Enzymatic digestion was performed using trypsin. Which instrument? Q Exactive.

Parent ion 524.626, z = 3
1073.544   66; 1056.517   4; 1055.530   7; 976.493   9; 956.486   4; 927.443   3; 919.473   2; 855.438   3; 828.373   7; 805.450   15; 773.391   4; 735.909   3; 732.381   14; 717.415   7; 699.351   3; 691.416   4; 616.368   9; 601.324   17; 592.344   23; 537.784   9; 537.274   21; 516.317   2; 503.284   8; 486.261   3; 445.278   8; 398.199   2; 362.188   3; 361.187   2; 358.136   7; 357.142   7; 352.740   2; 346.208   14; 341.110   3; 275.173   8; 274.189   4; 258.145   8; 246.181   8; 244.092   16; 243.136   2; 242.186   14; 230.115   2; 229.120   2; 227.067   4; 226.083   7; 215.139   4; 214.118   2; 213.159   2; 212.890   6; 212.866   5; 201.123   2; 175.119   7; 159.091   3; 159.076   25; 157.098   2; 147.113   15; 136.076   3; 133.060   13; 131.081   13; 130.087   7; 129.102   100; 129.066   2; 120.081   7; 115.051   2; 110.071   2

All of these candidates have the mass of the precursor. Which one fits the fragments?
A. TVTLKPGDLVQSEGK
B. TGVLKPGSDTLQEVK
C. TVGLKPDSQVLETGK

Choose B, TGVLKPGSDTLQEVK.

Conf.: confident, 99%
Ions assigned:
y1-18	129.10
y1-17	130.09
a2	131.08
y1	147.11
b2	159.08
y4-18^2+	243.14
y2	246.18
b3	258.15
PGSD internal	357.14
y4-17	486.26
y4	503.28
y10^2+	537.27
y11^2+	601.32
y5	616.37
y6	717.42
y14^2+	735.91
y8	919.47
y9	976.49
y10-18	1055.53
y10-17	1056.52
y10	1073.54
Probable second peptide in the scan: DQNVFVAQK/2 at m/z 524.78, with b2 244.09, y2 275.17, y3 346.21, b3 358.14, y4 445.28, y5 592.34, y6 691.42